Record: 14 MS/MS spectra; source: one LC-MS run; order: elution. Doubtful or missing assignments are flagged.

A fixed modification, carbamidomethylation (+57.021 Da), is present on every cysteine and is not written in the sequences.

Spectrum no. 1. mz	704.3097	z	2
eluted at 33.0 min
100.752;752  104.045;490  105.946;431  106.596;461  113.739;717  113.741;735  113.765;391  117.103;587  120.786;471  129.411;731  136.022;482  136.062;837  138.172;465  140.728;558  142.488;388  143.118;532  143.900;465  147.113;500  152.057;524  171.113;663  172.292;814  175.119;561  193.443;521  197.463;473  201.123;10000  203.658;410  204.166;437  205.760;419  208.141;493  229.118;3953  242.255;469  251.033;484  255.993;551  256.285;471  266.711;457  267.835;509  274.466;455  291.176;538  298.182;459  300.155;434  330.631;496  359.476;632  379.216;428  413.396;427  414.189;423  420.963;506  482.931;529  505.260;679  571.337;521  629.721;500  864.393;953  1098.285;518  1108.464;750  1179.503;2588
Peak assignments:
ion	m/z
y(1)	147.113
y(4)	505.260
y(7)	864.393
y(9)	1108.464
y(10)	1179.503
b(2)	229.118
b(3)	300.155
a(2)	201.123
Peptide: DIADEEETTQEK
Confidence in the match: 70%
Other candidates: other (30%)

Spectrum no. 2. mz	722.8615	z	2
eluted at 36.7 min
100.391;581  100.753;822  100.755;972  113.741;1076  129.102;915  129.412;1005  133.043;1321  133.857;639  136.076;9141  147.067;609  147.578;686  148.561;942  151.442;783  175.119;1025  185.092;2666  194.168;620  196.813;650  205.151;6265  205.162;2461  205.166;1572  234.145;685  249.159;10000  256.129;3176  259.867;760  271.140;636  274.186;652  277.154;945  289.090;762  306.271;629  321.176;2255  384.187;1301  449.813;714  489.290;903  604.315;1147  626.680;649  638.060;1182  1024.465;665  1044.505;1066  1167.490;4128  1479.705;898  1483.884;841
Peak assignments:
ion	m/z
y(1)	175.119
y(4)	489.290
y(5)	604.315
b(2)	185.092
b(3)	256.129
b(4)	384.187
y(9)-NH3	1044.505
Peptide: (+42.01)-AAAQIQTDDASRR
Confidence in the match: 90%
Other candidates: none
Modifications: acetylation on the N-terminus

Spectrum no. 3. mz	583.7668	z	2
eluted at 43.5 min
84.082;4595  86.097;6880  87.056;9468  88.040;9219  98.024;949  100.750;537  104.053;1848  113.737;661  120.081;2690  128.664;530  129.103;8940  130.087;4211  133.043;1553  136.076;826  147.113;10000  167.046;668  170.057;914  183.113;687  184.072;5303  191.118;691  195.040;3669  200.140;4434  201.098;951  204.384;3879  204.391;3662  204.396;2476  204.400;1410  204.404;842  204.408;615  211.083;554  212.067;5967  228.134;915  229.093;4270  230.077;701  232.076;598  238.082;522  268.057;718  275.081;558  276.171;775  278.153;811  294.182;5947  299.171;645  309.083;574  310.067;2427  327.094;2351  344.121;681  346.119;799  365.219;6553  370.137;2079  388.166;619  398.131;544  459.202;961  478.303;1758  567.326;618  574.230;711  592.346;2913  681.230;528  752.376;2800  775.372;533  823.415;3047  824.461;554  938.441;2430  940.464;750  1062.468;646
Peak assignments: nothing assigned
Peptide: no reliable match

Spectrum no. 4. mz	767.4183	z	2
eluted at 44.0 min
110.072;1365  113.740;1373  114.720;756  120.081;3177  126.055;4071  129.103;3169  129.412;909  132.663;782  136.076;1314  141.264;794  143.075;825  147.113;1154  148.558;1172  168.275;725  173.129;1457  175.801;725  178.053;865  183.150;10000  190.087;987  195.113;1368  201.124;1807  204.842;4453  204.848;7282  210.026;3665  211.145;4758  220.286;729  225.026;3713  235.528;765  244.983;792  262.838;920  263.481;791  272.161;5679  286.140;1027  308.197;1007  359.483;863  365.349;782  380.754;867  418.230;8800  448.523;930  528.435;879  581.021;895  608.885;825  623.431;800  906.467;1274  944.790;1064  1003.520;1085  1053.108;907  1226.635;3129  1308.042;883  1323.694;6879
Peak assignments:
ion	m/z
y(1)	147.113
y(4)	418.230
y(12)	1226.635
y(13)	1323.694
b(2)	211.145
b(3)	308.197
b(10)	1003.520
y(1)-H2O	129.103
a(2)	183.150
int. PTS	286.140
Peptide: LPPPPTSQQGIPSSK
Confidence in the match: 80%
Other candidates: other (20%)

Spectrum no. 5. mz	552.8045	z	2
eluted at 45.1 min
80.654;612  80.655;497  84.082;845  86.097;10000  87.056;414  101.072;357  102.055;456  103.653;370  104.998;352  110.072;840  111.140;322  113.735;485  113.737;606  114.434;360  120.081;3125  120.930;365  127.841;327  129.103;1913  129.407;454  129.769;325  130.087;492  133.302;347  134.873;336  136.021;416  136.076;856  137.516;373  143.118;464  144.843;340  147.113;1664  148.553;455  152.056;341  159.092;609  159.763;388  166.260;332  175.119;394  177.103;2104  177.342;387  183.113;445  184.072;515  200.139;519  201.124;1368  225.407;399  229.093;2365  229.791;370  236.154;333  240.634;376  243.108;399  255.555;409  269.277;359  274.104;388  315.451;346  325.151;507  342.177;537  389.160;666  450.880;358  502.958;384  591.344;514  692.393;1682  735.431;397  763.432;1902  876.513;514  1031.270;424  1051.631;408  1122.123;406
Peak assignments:
ion	m/z
y(1)	175.119
y(5)	591.344
y(6)	692.393
y(7)	763.432
y(8)	876.513
b(2)	229.093
b(3)	342.177
b(3)-NH3	325.151
a(1)	87.056
imm L/I	86.097
Peptide: NNLATTITTR
Confidence in the match: 80%
Other candidates: other (20%)

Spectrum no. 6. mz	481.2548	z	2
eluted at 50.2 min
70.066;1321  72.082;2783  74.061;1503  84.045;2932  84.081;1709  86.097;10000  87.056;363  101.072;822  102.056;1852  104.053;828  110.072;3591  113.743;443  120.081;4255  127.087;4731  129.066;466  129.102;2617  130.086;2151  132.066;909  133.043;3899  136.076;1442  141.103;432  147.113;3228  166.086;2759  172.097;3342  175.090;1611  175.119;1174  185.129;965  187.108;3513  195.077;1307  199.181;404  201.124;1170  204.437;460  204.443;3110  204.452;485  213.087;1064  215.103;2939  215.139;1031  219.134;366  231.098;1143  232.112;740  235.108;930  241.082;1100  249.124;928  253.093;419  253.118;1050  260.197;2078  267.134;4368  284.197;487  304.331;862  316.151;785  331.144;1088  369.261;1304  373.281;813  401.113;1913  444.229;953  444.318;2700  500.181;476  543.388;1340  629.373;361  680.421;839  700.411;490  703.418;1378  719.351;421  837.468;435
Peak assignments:
ion	m/z
y(1)	147.113
y(2)	260.197
y(3)	373.281
y(4)	444.318
y(5)	543.388
y(6)	703.418
y(1)-H2O	129.102
y(1)-NH3	130.086
b(2)-H2O	241.082
b(3)-H2O	401.113
b(4)-H2O	500.181
a(1)	102.056
a(2)	231.098
int. VAL	284.197
int. CVA	331.144
int. CVAL	444.229
imm V	72.082
imm E-H2O	84.045
imm K-NH3	84.081
imm L/I	86.097
imm C(cam)	133.043
Peptide: EECVALLK
Confidence in the match: 98%
Other candidates: none
Modifications: only the fixed ones

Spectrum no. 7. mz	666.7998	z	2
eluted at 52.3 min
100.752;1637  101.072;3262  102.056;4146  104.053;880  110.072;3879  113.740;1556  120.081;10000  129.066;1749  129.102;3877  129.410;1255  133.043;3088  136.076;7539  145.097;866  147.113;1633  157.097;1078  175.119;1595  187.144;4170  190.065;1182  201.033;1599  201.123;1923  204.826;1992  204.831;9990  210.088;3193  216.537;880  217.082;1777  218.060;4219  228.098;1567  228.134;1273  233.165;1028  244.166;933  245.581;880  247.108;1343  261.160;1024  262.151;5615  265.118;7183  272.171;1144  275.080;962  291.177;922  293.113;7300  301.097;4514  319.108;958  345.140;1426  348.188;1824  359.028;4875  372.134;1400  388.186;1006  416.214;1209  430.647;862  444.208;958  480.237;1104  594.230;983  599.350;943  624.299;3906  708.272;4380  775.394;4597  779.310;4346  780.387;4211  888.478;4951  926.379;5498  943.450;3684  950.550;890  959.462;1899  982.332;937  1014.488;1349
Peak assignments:
ion	m/z
y(1)	147.113
y(3)	348.188
y(5)	624.299
y(7)	780.387
y(8)	943.450
y(9)	1014.488
b(2)	218.060
b(3)	319.108
y(1)-H2O	129.102
b(3)-H2O	301.097
b(4)-H2O	372.134
a(2)	190.065
imm E	102.056
imm F	120.081
imm C(cam)	133.043
imm Y	136.076
Peptide: GCTAYGVFENSK
Confidence in the match: 98%
Other candidates: none
Modifications: only the fixed ones

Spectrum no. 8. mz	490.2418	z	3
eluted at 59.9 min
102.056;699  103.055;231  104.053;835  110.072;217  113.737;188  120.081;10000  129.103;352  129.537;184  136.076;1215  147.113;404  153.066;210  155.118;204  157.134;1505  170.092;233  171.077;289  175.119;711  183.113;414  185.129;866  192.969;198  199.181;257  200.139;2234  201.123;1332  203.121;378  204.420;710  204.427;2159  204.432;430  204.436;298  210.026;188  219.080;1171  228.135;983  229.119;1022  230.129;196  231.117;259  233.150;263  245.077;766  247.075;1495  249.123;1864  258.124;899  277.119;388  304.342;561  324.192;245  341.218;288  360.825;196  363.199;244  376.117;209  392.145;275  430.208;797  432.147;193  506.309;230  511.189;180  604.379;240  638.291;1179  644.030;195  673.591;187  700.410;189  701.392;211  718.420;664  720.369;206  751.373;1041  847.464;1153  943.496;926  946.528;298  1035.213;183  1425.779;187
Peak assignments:
ion	m/z
y(1)	147.113
y(5)	604.379
y(6)	718.420
y(7)	847.464
y(8)	946.528
b(2)	277.119
b(3)	392.145
y(1)-H2O	129.103
y(6)-H2O	700.410
y(6)-NH3	701.392
a(2)	249.123
int. EDM	376.117
imm E	102.056
imm M	104.053
imm F	120.081
Peptide: FEDMVENLTSRK
Confidence in the match: 98%
Other candidates: none
Modifications: none

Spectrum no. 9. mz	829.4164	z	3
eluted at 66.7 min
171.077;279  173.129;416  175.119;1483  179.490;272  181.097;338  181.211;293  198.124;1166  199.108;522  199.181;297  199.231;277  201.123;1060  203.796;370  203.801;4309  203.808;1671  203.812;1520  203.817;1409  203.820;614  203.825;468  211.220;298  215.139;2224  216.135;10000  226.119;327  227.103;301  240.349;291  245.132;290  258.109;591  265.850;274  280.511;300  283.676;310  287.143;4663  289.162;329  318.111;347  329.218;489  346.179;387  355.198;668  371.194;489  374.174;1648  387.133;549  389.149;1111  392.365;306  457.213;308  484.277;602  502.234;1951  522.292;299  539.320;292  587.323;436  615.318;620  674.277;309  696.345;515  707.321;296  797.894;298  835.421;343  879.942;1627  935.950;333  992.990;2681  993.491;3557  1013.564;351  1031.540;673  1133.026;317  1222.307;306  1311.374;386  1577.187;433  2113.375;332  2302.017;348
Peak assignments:
ion	m/z
y(1)	175.119
y(2)	289.162
y(5)	696.345
y(14) 2+	879.942
y(16) 2+	992.990
b(2)	287.143
b(3)	374.174
y(6)-NH3	835.421
y(8)-NH3	1031.540
a(3)	346.179
int. ISK	329.218
int. KPE	355.198
int. EPC	387.133
y(16) 2+ isotope	993.491
Peptide: (+42.01)-MISKPEPCEPVQPVRPFYNR
Confidence in the match: 90%
Other candidates: none
Modifications: acetylation on the N-terminus

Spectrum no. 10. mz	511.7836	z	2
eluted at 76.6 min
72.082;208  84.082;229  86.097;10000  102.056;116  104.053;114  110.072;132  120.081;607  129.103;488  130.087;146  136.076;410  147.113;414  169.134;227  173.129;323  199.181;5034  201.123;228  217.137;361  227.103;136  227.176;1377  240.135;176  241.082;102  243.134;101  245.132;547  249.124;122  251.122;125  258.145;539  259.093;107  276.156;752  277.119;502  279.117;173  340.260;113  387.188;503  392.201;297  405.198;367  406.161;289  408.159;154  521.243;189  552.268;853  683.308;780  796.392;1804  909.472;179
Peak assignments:
ion	m/z
y(1)	147.113
y(4)	552.268
y(5)	683.308
y(6)	796.392
y(7)	909.472
b(2)	227.176
b(3)	340.260
y(1)-H2O	129.103
y(1)-NH3	130.087
a(2)	199.181
int. LM-CO	217.137
int. EE-H2O	241.082
int. LM	245.132
int. EF-CO	249.124
int. EE	259.093
int. EF	277.119
int. EEF	406.161
imm K-NH3	84.082
imm L/I	86.097
imm E	102.056
imm M	104.053
imm F	120.081
Peptide: LILMEEFK
Confidence in the match: 75%
Other candidates: LILMEFEK (10%); other (15%)

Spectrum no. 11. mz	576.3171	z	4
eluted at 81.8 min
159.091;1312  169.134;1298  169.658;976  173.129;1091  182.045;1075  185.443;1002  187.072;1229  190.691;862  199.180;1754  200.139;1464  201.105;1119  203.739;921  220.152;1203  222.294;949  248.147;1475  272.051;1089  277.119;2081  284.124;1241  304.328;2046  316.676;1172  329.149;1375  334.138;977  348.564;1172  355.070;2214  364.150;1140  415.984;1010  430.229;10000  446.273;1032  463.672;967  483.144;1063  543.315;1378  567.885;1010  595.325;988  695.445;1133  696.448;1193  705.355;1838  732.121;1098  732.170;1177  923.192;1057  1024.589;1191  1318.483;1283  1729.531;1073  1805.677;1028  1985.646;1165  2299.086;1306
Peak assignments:
ion	m/z
y(4)	430.229
y(5)	543.315
b(2)	200.139
b(6)	705.355
int. PGE	284.124
int. FEG	334.138
Peptide: AKYDNIFEGLKPVNGLLPGEK
Confidence in the match: 60%
Other candidates: other (40%)

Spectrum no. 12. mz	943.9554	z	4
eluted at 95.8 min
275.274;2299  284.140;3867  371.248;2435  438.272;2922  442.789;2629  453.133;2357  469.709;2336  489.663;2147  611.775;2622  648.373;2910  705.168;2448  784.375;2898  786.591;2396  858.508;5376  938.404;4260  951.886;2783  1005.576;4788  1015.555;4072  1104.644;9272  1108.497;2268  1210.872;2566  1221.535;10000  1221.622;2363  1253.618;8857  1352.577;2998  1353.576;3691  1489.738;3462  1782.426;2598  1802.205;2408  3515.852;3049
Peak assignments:
ion	m/z
y(10)	1253.618
y(12)	1489.738
b(8)	938.404
b(8) 2+	469.709
b(10)	1221.535
b(11)	1352.577
b(11) isotope	1353.576
Peptide: CVDVHPTEPWMLASLYNGNVHVWNYDSQTLVK
Confidence in the match: 60%
Other candidates: other (40%)

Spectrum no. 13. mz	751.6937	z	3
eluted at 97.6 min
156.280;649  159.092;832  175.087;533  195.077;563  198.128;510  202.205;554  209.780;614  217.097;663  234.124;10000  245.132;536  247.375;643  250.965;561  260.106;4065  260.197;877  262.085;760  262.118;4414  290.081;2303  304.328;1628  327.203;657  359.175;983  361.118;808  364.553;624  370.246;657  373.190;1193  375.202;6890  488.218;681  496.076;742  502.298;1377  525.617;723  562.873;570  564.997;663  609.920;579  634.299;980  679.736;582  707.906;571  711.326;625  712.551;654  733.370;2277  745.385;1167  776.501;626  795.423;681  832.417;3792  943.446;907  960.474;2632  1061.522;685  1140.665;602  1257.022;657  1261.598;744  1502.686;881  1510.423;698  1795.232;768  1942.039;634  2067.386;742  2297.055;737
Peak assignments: nothing assigned
Peptide: no confident match

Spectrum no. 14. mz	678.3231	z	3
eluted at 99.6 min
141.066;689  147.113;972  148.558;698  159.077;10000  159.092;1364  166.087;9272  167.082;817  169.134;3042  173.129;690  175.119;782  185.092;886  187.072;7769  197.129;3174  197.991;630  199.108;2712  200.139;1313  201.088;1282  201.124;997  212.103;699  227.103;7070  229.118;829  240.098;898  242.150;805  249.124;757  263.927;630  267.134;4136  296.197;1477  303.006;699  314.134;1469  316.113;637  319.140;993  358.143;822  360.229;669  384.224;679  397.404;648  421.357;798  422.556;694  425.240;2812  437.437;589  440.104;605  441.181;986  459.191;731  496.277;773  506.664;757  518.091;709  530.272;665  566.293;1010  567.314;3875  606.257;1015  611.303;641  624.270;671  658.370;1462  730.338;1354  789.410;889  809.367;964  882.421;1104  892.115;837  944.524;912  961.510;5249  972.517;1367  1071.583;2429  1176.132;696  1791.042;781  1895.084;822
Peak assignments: nothing assigned
Peptide: unassigned

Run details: The proteins had been digested by trypsin. Instrument of acquisition: Q Exactive.